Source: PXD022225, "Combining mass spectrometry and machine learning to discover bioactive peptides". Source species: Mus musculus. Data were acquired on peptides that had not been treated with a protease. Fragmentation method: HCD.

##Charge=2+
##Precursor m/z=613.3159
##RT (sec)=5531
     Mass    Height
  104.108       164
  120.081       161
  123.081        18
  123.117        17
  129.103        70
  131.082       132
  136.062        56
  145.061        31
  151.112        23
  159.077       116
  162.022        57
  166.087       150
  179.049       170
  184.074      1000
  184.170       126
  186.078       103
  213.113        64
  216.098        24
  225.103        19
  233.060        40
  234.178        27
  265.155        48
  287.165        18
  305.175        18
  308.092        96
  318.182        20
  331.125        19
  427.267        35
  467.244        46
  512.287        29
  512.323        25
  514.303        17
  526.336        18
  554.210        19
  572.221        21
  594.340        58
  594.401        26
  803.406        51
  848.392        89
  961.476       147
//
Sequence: SAGDGFKANLVF
Est. probability: 99%
Theoretical neutral mass: 1224.6139 Da; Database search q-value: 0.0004; From protein: Sterol carrier protein 2 (Scp2, P32020); Position in protein: 426-437
Ions assigned:
m/z 120.081: F immonium
m/z 166.087: y1+
m/z 961.476: b10+
m/z 131.082: a2+
m/z 159.077: b2+
m/z 848.392: b9+
m/z 265.155: y2+
m/z 427.267: int KANL
m/z 216.098: b3+
m/z 331.125: b4+